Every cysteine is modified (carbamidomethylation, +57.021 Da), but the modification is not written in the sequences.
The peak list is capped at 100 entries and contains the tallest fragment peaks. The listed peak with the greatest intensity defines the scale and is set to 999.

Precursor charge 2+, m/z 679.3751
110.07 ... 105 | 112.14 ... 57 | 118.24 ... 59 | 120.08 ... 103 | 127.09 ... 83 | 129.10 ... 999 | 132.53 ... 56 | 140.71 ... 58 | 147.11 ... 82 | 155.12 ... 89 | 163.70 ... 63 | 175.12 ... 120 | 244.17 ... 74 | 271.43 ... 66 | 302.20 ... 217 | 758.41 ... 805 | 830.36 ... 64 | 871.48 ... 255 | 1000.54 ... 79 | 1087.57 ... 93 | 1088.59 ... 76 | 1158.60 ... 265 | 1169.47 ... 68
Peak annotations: 175.12 -> y1, 758.41 -> y8, 871.48 -> y9, 1000.54 -> y10, 1087.57 -> y11, 1158.60 -> y12
Candidates:
* KAASELPATASGVR: 90%
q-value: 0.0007; Taxon: Phaeodactylum tricornutum; Residues the ladder does not order: K1-A2, P7-V13

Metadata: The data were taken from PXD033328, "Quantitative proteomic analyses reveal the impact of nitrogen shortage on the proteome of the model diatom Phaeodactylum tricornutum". The sample comes from Phaeodactylum tricornutum. 20 µg protein stacked in NuPAGE gel, in-gel trypsin digestion, tip-based strong cation exchange into 4 fractions, C18 desalting; nanoLC (Reprosil C18, 140 min gradient) on Q Exactive HF, data-dependent MS/MS. Experimental condition: strain: Pt1 CCMP2561; material: cells; time: 7 days. The digestion used trypsin. Acquisition: HCD on Q Exactive HF.